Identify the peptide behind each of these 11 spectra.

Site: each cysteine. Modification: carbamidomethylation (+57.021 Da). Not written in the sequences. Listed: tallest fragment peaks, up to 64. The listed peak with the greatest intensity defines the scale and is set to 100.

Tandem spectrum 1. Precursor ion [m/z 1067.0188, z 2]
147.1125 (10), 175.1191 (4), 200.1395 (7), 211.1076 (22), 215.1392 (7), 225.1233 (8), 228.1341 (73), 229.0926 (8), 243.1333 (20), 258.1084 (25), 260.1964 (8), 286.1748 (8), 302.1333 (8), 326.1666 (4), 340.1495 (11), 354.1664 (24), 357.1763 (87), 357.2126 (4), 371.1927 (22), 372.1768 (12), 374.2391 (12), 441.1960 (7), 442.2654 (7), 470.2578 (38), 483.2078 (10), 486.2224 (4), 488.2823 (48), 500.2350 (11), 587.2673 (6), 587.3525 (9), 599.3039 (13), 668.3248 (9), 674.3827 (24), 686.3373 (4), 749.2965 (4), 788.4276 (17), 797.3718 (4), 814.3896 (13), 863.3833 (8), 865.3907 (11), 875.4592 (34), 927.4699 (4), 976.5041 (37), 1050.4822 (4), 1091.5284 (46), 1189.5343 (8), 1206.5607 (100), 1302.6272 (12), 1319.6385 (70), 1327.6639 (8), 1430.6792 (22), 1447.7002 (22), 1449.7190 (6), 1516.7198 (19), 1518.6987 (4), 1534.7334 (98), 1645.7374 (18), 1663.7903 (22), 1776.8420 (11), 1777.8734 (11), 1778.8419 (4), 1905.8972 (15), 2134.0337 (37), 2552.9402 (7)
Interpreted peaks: 1534.7334 [y14] | 357.1763 [b3] | 228.1341 [b2] | 470.2578 [b4] | 354.1664 [int. ELE-H2O] | 211.1076 [b2-NH3] | 1663.7903 [y15] | 371.1927 [int. QEL] | 1516.7198 [y14-H2O] | 1905.8972 [y17] | 599.3039 [b5] | 372.1768 [int. ELE] | 1776.8420 [y16] | 500.2350 [int. QELE] | 340.1495 [b3-NH3] | 147.1125 [y1] | 668.3248 [y12^2] | 200.1395 [a2] | 442.2654 [a4]
Candidates:
1) VQELEAQAEAM[+15.9949]EAELEKAK [90%]
Mods: oxidation on M11; Elemental formula: C89H149N23O35S; Backbone bonds with an ion: 6 of 18; Order not shown by the fragments: V1-Q2, A6-Q7, A8-A18

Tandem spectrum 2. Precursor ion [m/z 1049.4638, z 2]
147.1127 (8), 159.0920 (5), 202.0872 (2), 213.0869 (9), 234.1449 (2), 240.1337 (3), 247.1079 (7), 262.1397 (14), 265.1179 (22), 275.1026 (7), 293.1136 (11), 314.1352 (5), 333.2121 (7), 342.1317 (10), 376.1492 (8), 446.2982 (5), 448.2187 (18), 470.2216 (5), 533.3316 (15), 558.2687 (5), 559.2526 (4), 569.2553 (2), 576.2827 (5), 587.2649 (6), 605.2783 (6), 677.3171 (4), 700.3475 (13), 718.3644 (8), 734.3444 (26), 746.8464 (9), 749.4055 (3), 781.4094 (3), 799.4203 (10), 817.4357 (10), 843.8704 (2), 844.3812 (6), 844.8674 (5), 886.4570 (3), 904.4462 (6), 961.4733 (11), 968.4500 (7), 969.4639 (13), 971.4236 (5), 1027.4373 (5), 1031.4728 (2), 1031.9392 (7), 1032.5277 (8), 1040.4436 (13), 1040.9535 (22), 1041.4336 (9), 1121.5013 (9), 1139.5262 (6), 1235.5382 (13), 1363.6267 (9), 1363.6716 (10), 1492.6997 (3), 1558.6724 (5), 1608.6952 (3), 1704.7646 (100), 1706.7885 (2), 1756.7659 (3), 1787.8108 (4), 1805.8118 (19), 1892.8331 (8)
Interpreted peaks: 1704.7646 [y15] | 734.3444 [y6] | 1040.9535 [prec-NH3^2] | 265.1179 [a2] | 1805.8118 [y16] | 448.2187 [y3] | 262.1397 [y2] | 1040.4436 [prec-H2O^2] | 1235.5382 [y11] | 961.4733 [y9] | 293.1136 [b2] | 342.1317 [int. PDE] | 1363.6267 [y12] | 213.0869 [int. PD] | 746.8464 [y13^2] | 1121.5013 [y10] | 147.1127 [y1] | 376.1492 [b3-H2O] | 275.1026 [b2-H2O] | 904.4462 [y8] | 844.3812 [y15-NH3^2] | 314.1352 [int. TPD] | 576.2827 [y4] | 558.2687 [y4-H2O] | 159.0920 [imm W] | 470.2216 [int. PDEK] | 677.3171 [y5] | 559.2526 [y4-NH3] | 1787.8108 [y16-H2O] | 1492.6997 [y13] | 843.8704 [y15-H2O^2]
Candidates:
1) EYTPDEKNCGGIGTQWDK [99%]
Mods: only the fixed ones; Elemental formula: C89H132N24O33S; Backbone bonds with an ion: 14 of 17; Order not shown by the fragments: E1-Y2, P4-D5, G11-I12

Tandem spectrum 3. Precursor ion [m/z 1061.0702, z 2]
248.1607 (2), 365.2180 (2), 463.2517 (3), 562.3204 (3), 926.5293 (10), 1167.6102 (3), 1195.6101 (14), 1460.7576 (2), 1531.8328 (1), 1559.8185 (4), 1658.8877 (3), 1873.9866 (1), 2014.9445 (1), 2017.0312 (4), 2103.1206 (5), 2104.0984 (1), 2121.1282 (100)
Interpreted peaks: 2121.1282 [prec] | 1195.6101 [b10] | 926.5293 [y10] | 1559.8185 [b14] | 1658.8877 [b15] | 463.2517 [y5] | 1167.6102 [a10] | 562.3204 [y6] | 248.1607 [y2] | 365.2180 [int. PPAV] | 1460.7576 [b13] | 1873.9866 [b18] | 1531.8328 [a14]
Candidates:
1) SRPYLYSNTLPPAVVGSATK [90%]
Mods: none; Elemental formula: C96H153N25O29; Backbone bonds with an ion: 5 of 19; Order not shown by the fragments: S1-L10, P11-A13, G16-A18, T19-K20

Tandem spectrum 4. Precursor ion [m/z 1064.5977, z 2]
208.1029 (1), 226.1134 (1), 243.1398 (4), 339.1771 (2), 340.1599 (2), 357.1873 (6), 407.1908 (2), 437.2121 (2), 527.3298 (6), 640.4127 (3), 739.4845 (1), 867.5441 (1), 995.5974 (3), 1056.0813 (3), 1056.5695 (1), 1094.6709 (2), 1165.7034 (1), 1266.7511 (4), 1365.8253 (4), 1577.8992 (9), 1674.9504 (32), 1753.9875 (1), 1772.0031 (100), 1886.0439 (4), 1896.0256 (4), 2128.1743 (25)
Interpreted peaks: 1772.0031 [y17] | 1674.9504 [y16] | 2128.1743 [prec] | 1577.8992 [y15] | 527.3298 [y5] | 357.1873 [b3] | 1886.0439 [y18] | 1266.7511 [y12] | 1365.8253 [y13] | 995.5974 [y9] | 1056.0813 [prec-NH3^2] | 640.4127 [y6] | 1094.6709 [y10] | 407.1908 [int. PPPD] | 339.1771 [b3-H2O] | 340.1599 [b3-NH3] | 437.2121 [b4-NH3] | 1165.7034 [y11] | 1753.9875 [y17-H2O] | 739.4845 [y7] | 867.5441 [y8]
Candidates:
1) NKNPPPDVTAVQQVLPAIAR [99%]
Mods: none; Elemental formula: C94H158N28O28; Backbone bonds with an ion: 13 of 19; Order not shown by the fragments: N1-K2, P6-D7, P16-R20

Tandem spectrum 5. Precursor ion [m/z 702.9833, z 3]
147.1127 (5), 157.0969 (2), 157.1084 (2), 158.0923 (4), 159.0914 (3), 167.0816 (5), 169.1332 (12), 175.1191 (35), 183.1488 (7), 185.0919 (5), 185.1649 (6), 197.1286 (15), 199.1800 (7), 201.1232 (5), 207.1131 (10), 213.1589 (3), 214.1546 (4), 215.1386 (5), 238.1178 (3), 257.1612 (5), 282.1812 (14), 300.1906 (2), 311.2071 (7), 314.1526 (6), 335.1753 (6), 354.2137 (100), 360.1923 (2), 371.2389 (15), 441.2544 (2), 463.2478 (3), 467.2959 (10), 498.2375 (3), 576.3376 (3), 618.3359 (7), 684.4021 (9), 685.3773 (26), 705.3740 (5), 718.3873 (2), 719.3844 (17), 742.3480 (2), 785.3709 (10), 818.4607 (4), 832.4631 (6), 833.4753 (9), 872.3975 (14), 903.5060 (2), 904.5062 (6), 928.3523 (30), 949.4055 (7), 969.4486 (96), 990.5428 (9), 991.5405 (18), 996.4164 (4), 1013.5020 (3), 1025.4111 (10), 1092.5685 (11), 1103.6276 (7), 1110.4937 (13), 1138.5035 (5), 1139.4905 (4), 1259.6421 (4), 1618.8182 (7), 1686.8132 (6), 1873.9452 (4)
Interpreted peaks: 969.4486 [y8] | 928.3523 [b9] | 872.3975 [y7] | 1110.4937 [a11] | 1025.4111 [b10] | 785.3709 [y6] | 335.1753 [y3] | 147.1127 [y1] | 1138.5035 [b11] | 498.2375 [y4] | 159.0914 [imm W]
Candidates:
1) MGNMHGWGGPLPSTWYGMK [90%]
Mods: none; Elemental formula: C95H135N25O24S3; Backbone bonds with an ion: 8 of 18; Order not shown by the fragments: M1-G9, T14-W15, G17-M18

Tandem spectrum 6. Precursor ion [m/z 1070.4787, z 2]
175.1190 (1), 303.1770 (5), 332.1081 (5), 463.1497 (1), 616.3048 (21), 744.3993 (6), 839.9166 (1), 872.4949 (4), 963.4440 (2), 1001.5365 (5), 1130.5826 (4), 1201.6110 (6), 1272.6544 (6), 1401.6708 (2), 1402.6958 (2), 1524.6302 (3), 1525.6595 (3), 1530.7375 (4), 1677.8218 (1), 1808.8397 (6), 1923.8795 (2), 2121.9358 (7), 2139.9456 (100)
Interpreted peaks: 2139.9456 [prec] | 616.3048 [y5] | 744.3993 [y6] | 1201.6110 [y10] | 1272.6544 [y11] | 1808.8397 [y15] | 1001.5365 [y8] | 332.1081 [b3] | 303.1770 [y2] | 872.4949 [y7] | 1130.5826 [y9] | 1530.7375 [y13] | 1923.8795 [y16] | 463.1497 [b4] | 175.1190 [y1] | 1677.8218 [y14]
Candidates:
1) SEDMFEEAAEEKKPSEQR [99%]
Mods: none; Elemental formula: C88H138N24O36S; Backbone bonds with an ion: 13 of 17; Order not shown by the fragments: S1-E2, P14-E16

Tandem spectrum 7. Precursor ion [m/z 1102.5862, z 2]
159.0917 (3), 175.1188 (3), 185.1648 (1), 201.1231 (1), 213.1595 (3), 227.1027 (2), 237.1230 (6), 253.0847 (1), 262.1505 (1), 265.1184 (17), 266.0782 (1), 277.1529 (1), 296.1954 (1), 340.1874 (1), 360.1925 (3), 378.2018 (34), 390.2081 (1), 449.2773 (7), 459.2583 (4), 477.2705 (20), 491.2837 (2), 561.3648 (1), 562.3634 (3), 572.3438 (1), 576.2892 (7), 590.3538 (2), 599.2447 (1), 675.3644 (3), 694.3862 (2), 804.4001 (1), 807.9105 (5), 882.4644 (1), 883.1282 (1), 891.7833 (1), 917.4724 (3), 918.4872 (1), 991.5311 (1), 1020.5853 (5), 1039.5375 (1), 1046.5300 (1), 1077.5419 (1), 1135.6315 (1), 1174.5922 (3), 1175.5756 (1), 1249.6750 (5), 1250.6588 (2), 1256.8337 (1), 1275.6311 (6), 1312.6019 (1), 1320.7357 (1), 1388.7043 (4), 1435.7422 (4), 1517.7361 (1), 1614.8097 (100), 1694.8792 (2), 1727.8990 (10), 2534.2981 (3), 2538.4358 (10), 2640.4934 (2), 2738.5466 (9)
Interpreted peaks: 1614.8097 [y13] | 378.2018 [b3] | 477.2705 [b4] | 265.1184 [b2] | 1727.8990 [y14] | 449.2773 [a4] | 576.2892 [y4] | 1275.6311 [y10] | 237.1230 [a2] | 807.9105 [y13^2] | 459.2583 [b4-H2O] | 1388.7043 [y11] | 159.0917 [imm W] | 675.3644 [y5] | 213.1595 [int. LV] | 360.1925 [b3-H2O] | 1174.5922 [y9] | 917.4724 [y7] | 562.3634 [a5] | 175.1188 [y1] | 590.3538 [b5] | 227.1027 [int. PE] | 185.1648 [int. LV-CO] | 390.2081 [y3] | 277.1529 [int. YL] | 1046.5300 [y8] | 572.3438 [b5-H2O] | 804.4001 [y6] | 340.1874 [int. IPE] | 262.1505 [y2]
Candidates:
1) TYLVIPELTQELEVWQSR [99%]
Mods: none; Elemental formula: C101H158N24O31; Backbone bonds with an ion: 15 of 17; Order not shown by the fragments: T1-Y2, P6-E7

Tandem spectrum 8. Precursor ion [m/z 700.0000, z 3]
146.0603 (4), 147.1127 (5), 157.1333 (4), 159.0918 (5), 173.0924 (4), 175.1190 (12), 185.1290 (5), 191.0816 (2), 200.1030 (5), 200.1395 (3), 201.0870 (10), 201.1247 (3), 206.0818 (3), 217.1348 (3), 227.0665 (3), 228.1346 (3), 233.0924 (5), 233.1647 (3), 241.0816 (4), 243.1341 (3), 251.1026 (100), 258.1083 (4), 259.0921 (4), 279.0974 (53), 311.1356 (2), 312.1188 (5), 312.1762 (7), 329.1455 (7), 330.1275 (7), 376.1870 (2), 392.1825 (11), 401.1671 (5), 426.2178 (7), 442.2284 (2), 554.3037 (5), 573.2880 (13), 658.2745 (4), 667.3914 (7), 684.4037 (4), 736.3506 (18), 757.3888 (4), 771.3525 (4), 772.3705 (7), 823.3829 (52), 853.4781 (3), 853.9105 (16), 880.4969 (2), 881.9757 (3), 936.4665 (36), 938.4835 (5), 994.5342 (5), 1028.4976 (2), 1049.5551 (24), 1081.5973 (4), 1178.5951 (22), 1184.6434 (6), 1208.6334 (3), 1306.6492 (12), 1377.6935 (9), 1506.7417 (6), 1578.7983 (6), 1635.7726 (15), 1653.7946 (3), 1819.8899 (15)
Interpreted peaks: 251.1026 [a2] | 279.0974 [b2] | 823.3829 [y6] | 936.4665 [y7] | 1049.5551 [y8] | 1178.5951 [y9] | 736.3506 [y5] | 853.9105 [y14^2] | 1819.8899 [y15] | 1635.7726 [y13] | 573.2880 [y4] | 175.1190 [y1] | 1306.6492 [y10] | 392.1825 [b3] | 201.0870 [int. AE] | 1377.6935 [y11] | 330.1275 [int. AEE] | 329.1455 [int. EAQ] | 312.1762 [y2] | 426.2178 [y3] | 1506.7417 [y12] | 185.1290 [int. LA] | 401.1671 [int. AEEA] | 200.1030 [int. AQ] | 312.1188 [int. AEE-H2O] | 258.1083 [int. QE] | 173.0924 [int. AE-CO] | 259.0921 [int. EE] | 157.1333 [int. LA-CO] | 241.0816 [int. EE-H2O] | 243.1341 [int. EL] | 201.1247 [int. LS] | 311.1356 [int. YF] | 442.2284 [int. AQEL]
Candidates:
1) DYLAEEAQELLSYFNHR [99%]
Mods: none; Elemental formula: C94H136N24O31; Backbone bonds with an ion: 15 of 16; Order not shown by the fragments: D1-Y2

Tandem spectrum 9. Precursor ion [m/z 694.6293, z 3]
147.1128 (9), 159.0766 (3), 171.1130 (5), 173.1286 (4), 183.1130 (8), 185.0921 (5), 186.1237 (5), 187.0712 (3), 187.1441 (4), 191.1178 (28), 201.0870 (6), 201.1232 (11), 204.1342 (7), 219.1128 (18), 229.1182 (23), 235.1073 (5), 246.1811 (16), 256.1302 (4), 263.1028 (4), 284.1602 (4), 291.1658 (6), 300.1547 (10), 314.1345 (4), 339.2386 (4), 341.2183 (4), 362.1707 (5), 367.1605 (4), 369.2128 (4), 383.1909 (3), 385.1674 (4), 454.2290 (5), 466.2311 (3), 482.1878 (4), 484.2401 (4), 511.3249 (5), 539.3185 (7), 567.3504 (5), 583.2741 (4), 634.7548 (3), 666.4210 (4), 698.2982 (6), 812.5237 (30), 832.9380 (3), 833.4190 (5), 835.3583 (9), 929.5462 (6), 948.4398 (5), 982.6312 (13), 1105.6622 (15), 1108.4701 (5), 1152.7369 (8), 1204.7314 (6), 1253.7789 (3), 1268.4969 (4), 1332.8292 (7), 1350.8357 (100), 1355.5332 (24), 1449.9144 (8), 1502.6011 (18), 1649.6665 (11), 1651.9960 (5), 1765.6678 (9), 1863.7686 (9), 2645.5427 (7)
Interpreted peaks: 191.1178 [a2] | 1355.5332 [y11] | 1502.6011 [y12] | 219.1128 [b2] | 1649.6665 [y13] | 835.3583 [y7] | 1863.7686 [y15] | 147.1128 [y1] | 204.1342 [y2] | 291.1658 [y3] | 698.2982 [y6] | 454.2290 [y4] | 1108.4701 [y9] | 186.1237 [y2-H2O] | 362.1707 [int. FVD] | 948.4398 [y8] | 1268.4969 [y10] | 583.2741 [y5] | 634.7548 [y10^2]
Candidates:
1) AFVDFFSCCLHDEYSGK [99%]
Mods: only the fixed ones; Elemental formula: C93H128N22O29S2; Backbone bonds with an ion: 14 of 16; Order not shown by the fragments: A1-F2, V3-D4

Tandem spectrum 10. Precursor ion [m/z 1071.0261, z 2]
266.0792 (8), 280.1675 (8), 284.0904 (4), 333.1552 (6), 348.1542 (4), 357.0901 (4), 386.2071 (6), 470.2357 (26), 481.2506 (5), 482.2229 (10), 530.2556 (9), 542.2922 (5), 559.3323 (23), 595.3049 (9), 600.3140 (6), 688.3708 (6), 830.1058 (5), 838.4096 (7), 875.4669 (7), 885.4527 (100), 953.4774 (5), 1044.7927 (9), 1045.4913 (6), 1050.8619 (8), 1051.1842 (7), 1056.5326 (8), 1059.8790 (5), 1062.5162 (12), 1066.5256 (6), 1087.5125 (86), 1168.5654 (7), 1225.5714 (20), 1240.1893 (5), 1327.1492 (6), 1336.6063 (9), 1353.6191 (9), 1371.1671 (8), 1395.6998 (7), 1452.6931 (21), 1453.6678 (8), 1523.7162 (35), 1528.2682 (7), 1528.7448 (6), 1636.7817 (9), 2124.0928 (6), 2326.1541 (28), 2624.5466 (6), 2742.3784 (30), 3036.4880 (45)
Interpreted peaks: 1523.7162 [y14] | 1452.6931 [y13] | 1225.5714 [y11] | 1062.5162 [prec-NH3^2] | 482.2229 [y4] | 1336.6063 [y12-NH3] | 1353.6191 [y12] | 595.3049 [y5] | 1636.7817 [y15] | 838.4096 [y7] | 1168.5654 [y10] | 1528.7448 [b15-H2O] | 333.1552 [b3] | 600.3140 [b6-H2O]
Candidates:
1) FNAATIAVQGSGWGWLGYDK [99%]
Mods: none; Elemental formula: C100H141N25O28; Backbone bonds with an ion: 10 of 19; Order not shown by the fragments: F1-A3, A4-T5, S11-W13, G14-W15, G17-K20

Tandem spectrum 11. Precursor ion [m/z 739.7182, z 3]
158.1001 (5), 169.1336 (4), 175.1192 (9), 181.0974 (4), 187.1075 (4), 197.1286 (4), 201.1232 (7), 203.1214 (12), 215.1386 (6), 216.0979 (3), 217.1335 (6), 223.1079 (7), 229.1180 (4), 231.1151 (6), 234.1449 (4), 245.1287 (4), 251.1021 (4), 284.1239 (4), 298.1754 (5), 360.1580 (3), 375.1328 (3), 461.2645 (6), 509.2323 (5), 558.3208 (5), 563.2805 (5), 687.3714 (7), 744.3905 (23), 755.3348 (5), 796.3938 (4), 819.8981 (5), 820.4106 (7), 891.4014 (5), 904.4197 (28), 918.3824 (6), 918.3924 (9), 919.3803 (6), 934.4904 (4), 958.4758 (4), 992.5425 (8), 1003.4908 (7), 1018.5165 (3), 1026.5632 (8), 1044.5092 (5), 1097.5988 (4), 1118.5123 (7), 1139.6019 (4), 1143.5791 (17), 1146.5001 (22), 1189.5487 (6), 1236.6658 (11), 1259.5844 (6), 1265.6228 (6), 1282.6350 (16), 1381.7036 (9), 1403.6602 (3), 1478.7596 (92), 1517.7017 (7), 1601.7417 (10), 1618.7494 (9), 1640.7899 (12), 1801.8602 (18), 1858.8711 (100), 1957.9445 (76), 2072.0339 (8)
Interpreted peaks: 904.4197 [y8] | 744.3905 [y7] | 1003.4908 [y9] | 1118.5123 [y10] | 687.3714 [y6] | 215.1386 [b2] | 461.2645 [y4] | 1189.5487 [y11] | 298.1754 [b3-H2O] | 197.1286 [b2-H2O] | 234.1449 [y2]
Candidates:
1) LTTLNSVSVLADVCGPENISK [90%]
Mods: only the fixed ones; Elemental formula: C94H161N25O34S; Backbone bonds with an ion: 9 of 20; Order not shown by the fragments: L1-T2, T3-L10, P16-E17, N18-I19, S20-K21

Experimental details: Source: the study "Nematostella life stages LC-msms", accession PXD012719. The sample under study is from Nematostella vectensis. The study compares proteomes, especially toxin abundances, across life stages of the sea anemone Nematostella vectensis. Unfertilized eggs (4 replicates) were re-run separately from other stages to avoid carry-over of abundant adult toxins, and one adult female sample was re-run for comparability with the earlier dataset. The protein sample was treated with trypsin for digestion. Instrument used: Q Exactive. Multiply charged fragments may be listed at their singly charged m/z, since the data were charge-deconvoluted.